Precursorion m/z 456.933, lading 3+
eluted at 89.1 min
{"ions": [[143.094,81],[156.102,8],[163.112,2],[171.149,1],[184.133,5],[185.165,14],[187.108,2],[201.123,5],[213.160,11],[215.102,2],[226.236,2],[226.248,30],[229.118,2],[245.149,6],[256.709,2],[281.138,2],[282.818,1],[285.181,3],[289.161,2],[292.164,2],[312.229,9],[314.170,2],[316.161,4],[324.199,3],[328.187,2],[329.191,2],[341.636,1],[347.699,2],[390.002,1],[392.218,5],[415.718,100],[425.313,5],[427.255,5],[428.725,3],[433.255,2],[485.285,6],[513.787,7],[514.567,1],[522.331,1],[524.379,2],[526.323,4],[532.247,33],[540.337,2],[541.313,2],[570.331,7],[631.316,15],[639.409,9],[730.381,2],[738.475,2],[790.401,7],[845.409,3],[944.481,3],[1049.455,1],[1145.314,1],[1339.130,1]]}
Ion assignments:
  185.165 a2
  213.160 b2
  289.161 y2
  312.229 b3
  314.170 int. VDV
  316.161 y5^2+
  328.187 int. IVD
  425.313 b4
  427.255 int. VIVD
  524.379 b5
  532.247 y4
  631.316 y5
  639.409 b6
  730.381 y6
  738.475 b7
  845.409 y7
  944.481 y8
Likeliest peptide: LVVIVDVVDQNR
Confidence: confident
Other contenders: nothing close
Modified residues: none
Elemental formula: C60H105N17O19
Calculated monoisotopic mass: 1367.7773 Da
Matched intensity: 28%
Bonds covered: 8 of 11
Precursor neutral mass: 1367.777 Da
Stretches of unproven order: L1-V2, D9-Q10, N11-R12

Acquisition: The sample originates from Arabidopsis thaliana. Recorded for this sample: strain: Col-0; genotype: wild type; material: shoot; treatment: abscisic acid (ABA); dose: 50 µM; time: 90 min; extract: phosphopeptide enrichment (HAMMOC). Proteolysis: trypsin. The mass spectrometer used was Q Exactive, with HCD as the fragmentation method.